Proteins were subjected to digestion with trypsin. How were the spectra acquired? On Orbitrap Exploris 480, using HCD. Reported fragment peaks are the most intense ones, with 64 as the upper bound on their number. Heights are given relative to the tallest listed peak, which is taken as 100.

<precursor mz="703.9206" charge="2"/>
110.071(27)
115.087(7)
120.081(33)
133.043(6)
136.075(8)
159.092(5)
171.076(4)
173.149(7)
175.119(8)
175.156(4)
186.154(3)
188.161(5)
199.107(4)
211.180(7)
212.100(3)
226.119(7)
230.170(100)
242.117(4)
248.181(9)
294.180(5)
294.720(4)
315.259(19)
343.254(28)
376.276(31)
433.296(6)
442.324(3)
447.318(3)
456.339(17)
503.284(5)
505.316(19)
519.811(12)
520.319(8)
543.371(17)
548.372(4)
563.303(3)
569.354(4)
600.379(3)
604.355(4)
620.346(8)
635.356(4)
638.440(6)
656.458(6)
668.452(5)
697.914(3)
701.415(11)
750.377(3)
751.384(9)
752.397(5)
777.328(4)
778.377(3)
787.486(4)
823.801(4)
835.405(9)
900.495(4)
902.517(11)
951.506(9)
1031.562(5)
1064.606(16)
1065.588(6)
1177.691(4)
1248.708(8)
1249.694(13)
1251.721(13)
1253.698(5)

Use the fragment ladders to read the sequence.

Precursor record: m/z 703.9206 | charge 2+ | neutral mass 1405.827 Da.

y ladder, read from the C-terminal end, beginning with water plus a proton (19.018):
y1 376.276: +357.258 = K(+229.16)
y2 505.316: +129.040 = E
y3 620.346: +115.030 = D
y4 751.384: +131.038 = M
y6 951.506: +200.122 = a gap consistent with L/I + S, or T + V
From: last y ion; to: whole peptide (MH+); difference: 455.33 = a mass that would fit L/I + L/I, after taking off the terminal +229.16

b series, N-terminal residue first, counted from a proton (1.007):
b1 343.254: +342.247 = L/I with the terminal +229.16
b2 456.339: +113.085 = L/I
b3 543.371: +87.032 = S
b4 656.458: +113.087 = L/I
b5 787.486: +131.028 = M
b6 902.517: +115.031 = D
b7 1031.562: +129.045 = E
Remaining mass between the last b ion and MH+ - H2O: 357.26 = K(+229.16)

Record: peptide [TMT6plex]-IISIMDEK[TMT6plex], matched; mass 1405.826 Da, calculated. Telling L from I takes more than these masses.

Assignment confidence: 0.99
Explained peaks:
- 230.17: cleaved tag
- 376.28: y1
- 343.25: b1
- 505.32: y2
- 315.26: a1
- 543.37: b3
- 456.34: b2
- 902.52: b6
- 751.38: y4
- 951.51: y6
- 620.35: y3
- 638.44: b4-H2O
- 656.46: b4
- 1031.56: b7
- 787.49: b5